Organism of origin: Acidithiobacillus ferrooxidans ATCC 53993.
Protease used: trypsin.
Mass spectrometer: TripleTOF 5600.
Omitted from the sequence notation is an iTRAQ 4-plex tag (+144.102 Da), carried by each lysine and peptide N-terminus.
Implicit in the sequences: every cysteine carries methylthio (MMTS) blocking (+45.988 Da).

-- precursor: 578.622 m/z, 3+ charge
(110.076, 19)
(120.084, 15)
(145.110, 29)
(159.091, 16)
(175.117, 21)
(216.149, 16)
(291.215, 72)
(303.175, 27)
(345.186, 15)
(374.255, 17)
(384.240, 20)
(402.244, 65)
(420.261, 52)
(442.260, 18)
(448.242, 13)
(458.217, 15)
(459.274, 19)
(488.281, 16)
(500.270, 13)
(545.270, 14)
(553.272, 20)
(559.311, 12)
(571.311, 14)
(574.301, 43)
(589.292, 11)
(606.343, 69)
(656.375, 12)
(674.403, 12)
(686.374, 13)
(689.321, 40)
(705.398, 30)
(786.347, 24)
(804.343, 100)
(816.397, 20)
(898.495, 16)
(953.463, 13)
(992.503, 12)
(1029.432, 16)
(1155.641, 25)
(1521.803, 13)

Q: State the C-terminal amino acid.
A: Residue: lysine (K).

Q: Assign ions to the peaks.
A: 145.110 intact tag; 159.091 imm(W); 216.149 b1; 291.215 y1; 303.175 b2; 374.255 a3; 384.240 b3-H2O; 402.244 b3; 420.261 y2; 459.274 b4; 574.301 b5; 606.343 y3; 689.321 b6; 705.398 y4; 786.347 b7-H2O; 804.343 b7

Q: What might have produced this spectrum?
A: ASVGDDDPQVWEK
Confidence: 0.99

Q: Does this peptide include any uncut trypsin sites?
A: None.

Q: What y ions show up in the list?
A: y1, y2, y3 and y4.

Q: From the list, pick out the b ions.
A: b1, b2, b3, b4, b5, b6 and b7.

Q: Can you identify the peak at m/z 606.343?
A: The identity of the m/z 606.343 peak is y3: the last 3 residues (WEK), charge 1+.